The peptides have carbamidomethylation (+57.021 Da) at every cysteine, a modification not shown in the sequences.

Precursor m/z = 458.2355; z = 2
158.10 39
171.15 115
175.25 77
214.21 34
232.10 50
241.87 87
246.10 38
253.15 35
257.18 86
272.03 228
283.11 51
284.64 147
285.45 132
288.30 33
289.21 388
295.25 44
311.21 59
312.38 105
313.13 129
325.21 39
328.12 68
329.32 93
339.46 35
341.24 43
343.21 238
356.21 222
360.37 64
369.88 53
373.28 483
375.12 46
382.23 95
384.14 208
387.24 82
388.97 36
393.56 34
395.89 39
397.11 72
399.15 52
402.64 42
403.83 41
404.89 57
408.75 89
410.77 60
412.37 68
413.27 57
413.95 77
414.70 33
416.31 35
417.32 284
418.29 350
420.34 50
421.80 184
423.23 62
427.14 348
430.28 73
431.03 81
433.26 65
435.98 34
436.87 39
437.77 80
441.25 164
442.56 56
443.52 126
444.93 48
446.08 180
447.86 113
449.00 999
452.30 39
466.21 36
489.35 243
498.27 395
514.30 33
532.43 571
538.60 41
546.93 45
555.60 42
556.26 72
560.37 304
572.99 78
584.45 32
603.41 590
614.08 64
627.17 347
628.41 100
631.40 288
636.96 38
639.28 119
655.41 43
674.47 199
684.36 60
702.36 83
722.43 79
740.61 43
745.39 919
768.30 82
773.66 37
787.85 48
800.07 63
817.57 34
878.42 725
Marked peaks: y1 175.25; a4 257.18; y3 289.21; b5 356.21; y9^2 387.24; y4 418.29; prec-H2O^2 449.00; y5 489.35; b7 498.27; y6 560.37; y7 631.40; y8 702.36
Hits:
1) AAAAAAAEGGR [99%]
Modified residues: none | Formula: C36H62N14O14 | Theoretical neutral mass: 914.4570 Da | Precursor error: -0.6 ppm | From protein: Major ampullate spidroin 3B variant 1 (MaSp3B1, A0A8X6QY90) | Location: 307-317 | Taxon: Nephila pilipes | Specificity: one end was not made by the enzyme | Order not shown by the fragments: none

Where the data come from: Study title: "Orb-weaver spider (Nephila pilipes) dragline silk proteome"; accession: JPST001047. Source species: Nephila pilipes. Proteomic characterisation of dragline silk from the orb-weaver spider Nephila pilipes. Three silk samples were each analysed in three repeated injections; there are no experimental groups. Proteolysis: trypsin. MS/MS acquired on LTQ Orbitrap. The fragment scans are low resolution (about ±0.5 m/z).